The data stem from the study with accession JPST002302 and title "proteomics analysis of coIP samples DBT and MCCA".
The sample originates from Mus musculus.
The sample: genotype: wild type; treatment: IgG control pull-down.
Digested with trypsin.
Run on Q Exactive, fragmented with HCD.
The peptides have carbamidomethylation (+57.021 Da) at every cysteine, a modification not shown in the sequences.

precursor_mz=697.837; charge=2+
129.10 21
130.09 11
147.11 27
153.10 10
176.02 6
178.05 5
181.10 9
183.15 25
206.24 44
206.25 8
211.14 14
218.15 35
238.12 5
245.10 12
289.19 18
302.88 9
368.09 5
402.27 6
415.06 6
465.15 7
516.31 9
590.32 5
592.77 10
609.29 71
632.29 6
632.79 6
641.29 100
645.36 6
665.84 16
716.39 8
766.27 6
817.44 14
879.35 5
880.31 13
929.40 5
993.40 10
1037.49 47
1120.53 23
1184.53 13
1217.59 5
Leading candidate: LPM(ox)GM(diox)TAENLAAK
Match confidence: 90%
Next best: none
Molecular formula: C57H99N15O21S2
Calculated monoisotopic mass: 1393.6581 Da
Protein: 3-ketoacyl-CoA thiolase, mitochondrial (Acaa2, Q8BWT1)
Position in protein: 159-171
Neutral mass: 1393.659 Da
Order not shown by the fragments: G4-M5
Fragment annotation: y1-H2O (129.10); y1-NH3 (130.09); y1 (147.11); a2 (183.15); b2 (211.14); y2 (218.15); int. PM(ox) (245.10); y3 (289.19); int. M(ox)GM(diox) (368.09); y4 (402.27); int. PM(ox)GM(diox) (465.15); y5 (516.31); y11++ (592.77); y12-CH4SO++ (609.29); y12-H2O++ (632.29); y12-H2O++ 13C (632.79); y12++ (641.29); y6 (645.36); precursor-CH4SO++ (665.84); y7 (716.39); y8 (817.44); b8 (879.35); b9-CH4SO (929.40); b9 (993.40); y10 (1037.49); y11-CH4SO (1120.53); y11 (1184.53); y12-CH4SO (1217.59)